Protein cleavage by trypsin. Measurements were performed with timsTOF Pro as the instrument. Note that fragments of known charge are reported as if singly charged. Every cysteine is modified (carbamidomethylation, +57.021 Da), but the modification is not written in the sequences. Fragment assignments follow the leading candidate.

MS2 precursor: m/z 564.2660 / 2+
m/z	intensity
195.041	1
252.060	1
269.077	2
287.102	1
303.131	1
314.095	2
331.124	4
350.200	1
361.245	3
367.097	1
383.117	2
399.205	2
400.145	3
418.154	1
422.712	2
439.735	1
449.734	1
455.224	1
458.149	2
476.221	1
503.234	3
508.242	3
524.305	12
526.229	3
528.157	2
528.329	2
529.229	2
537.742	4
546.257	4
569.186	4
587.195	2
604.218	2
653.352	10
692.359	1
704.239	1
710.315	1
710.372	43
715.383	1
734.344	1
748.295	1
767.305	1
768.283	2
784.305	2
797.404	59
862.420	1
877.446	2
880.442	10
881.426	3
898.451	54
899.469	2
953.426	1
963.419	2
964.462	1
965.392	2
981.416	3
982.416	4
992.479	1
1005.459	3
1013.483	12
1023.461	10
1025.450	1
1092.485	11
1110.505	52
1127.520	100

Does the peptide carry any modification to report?
Yes. The peptide carries the following: hydroxyisobutyrylation on K8.

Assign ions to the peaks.
361.245 -> y2 +K[hydroxyisobutyryl]K; 524.305 -> y3 +Y; 653.352 -> y4 +E; 710.372 -> y5 +G; 797.404 -> y6 +S; 399.205 -> y6^2; 898.451 -> y7 +T; 449.734 -> y7^2; 1013.483 -> y8 +D; 331.124 -> b3 +NDT; 418.154 -> b4 +S; 604.218 -> b6 +GE; 981.416 -> b8 +YK[hydroxyisobutyryl]; 692.359 -> y5-H2O; 880.442 -> y7-H2O; 881.426 -> y7-NH3; 314.095 -> b3-NH3; 400.145 -> b4-H2O; 458.149 -> b5-NH3; 587.195 -> b6-NH3; 303.131 -> a3; 953.426 -> a8; 1127.520 -> precursor; 982.416 -> b8 iso1

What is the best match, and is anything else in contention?
NDTSGEYK[hydroxyisobutyryl]K
Match probability: 90%
Could also be: none found

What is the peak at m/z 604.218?
Identity of m/z 604.218: b6 - the first 6 residues (NDTSGE), charge 1+.